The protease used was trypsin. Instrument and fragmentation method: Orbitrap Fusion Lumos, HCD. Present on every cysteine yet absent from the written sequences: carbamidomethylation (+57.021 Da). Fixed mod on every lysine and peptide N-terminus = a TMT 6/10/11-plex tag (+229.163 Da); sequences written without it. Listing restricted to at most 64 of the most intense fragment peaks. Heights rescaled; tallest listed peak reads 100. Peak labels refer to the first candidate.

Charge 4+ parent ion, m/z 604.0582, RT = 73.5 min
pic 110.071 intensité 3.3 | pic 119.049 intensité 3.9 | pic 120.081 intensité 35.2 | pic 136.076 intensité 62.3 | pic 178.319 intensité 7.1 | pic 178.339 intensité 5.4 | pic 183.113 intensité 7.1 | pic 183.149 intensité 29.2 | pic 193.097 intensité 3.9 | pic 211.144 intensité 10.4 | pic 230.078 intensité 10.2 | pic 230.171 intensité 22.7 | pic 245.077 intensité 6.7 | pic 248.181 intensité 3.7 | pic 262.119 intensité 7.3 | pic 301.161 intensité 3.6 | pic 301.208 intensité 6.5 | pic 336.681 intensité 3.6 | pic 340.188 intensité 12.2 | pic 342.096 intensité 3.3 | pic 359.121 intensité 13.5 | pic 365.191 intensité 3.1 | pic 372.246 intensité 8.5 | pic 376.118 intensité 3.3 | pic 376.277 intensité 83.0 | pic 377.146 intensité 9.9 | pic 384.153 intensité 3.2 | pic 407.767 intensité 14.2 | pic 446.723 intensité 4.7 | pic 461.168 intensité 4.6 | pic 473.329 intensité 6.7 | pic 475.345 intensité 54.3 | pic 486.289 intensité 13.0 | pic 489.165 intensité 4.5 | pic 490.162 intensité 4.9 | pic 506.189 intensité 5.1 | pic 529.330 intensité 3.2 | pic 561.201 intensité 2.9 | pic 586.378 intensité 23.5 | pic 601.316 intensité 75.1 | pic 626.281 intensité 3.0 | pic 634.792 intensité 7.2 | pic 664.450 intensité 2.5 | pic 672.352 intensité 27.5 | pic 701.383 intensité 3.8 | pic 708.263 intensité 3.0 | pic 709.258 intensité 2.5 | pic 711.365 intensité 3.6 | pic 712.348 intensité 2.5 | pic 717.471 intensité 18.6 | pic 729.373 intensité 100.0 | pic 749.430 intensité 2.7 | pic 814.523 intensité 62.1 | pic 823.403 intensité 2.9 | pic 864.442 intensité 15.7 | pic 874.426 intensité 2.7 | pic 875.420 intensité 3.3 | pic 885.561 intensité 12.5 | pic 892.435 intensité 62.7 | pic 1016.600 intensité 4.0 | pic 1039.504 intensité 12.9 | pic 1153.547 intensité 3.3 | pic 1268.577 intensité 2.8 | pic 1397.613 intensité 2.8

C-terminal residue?
Lysine [K].

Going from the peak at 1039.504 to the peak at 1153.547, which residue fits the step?
The interval measures 114.043 and matches asparagine (N), residue mass 114.043.

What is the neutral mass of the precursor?
2412.204 Da, calculated as (m/z − 1.00728) × 4.

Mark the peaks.
120.081  imm(F)
136.076  imm(Y)
183.149  int PI-28
211.144  int PI
230.078  int ND
230.171  intact tag
245.077  int DE
262.119  int FN
301.208  b1
340.188  int PIE
359.121  int NDE
372.246  b2
376.118  int DEM
376.277  y1
377.146  int FND
407.767  y5^2
475.345  y2
486.289  b3
490.162  int NDEM
506.189  int FNDE
586.378  y3-18
601.316  b4
672.352  b5
701.383  a6
711.365  b6-18
712.348  b6-17
717.471  y4
729.373  b6
814.523  y5
864.442  a7
874.426  b7-18
885.561  y6
892.435  b7
1016.600  y7
1039.504  b8
1153.547  b9
1268.577  b10
1397.613  b11

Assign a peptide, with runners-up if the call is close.
AANDAGYFNDEMAPIEVK (almost certain)

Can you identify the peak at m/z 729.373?
The ion at m/z 729.373 is b6, corresponding to the first 6 residues (AANDAG), charge 1+.

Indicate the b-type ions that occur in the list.
b1, b2, b3, b4, b5, b6, b7, b8, b9, b10 and b11.

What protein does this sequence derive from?
3-ketoacyl-CoA thiolase, mitochondrial (ACAA2, P42765), residues 192 to 209.

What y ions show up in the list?
y1, y2, y4, y5, y6 and y7.